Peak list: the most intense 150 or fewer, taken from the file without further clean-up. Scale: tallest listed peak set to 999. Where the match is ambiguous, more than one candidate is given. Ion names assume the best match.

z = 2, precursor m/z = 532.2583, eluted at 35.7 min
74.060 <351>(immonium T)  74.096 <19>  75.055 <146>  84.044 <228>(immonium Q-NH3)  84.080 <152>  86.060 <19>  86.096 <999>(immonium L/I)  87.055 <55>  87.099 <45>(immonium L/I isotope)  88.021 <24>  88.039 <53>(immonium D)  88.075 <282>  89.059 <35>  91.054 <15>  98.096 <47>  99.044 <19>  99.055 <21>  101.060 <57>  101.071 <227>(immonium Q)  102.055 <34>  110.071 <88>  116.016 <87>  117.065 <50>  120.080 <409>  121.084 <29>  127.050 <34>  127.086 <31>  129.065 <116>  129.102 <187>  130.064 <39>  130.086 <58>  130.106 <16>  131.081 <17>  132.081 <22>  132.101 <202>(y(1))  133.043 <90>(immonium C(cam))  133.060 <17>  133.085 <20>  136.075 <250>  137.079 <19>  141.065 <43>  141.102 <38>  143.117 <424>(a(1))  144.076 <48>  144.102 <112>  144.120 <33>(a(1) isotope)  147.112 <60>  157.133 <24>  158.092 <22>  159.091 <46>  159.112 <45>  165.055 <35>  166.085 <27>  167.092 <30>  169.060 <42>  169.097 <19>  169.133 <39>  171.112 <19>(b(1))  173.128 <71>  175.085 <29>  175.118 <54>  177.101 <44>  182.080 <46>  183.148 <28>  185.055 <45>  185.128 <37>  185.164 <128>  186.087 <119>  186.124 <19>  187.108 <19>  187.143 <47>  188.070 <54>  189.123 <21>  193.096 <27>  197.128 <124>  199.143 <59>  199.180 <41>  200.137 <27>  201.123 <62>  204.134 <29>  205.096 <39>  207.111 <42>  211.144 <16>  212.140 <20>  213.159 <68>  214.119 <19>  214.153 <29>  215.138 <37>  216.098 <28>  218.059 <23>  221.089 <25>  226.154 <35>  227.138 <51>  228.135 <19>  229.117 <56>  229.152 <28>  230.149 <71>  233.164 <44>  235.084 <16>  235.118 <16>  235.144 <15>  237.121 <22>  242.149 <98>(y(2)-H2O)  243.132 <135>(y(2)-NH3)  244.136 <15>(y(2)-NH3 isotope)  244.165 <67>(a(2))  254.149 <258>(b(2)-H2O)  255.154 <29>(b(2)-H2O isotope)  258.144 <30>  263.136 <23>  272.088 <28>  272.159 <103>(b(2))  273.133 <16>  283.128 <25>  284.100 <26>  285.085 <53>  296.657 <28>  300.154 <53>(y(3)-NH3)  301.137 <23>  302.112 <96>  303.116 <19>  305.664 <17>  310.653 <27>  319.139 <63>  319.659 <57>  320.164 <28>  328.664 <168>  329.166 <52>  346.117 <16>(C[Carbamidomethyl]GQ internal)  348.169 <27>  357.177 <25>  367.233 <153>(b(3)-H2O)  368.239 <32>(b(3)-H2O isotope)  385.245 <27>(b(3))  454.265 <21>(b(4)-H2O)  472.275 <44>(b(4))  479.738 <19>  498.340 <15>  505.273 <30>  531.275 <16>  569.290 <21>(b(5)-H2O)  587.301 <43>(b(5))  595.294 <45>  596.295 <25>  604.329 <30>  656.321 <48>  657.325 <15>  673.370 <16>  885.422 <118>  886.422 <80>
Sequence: [Carbamidomethyl]-ITISDC[Carbamidomethyl]GQL, moderate, 70%
Precursor neutral mass: 1062.502 Da

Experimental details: Runs compare knockout and wild-type samples across two acquisition batches. The later batch pairs liver and lung samples from individual knockout and wild-type animals; the earlier batch splits samples into H and L groups. Protease: trypsin. The technique used to fragment the peptides was HCD.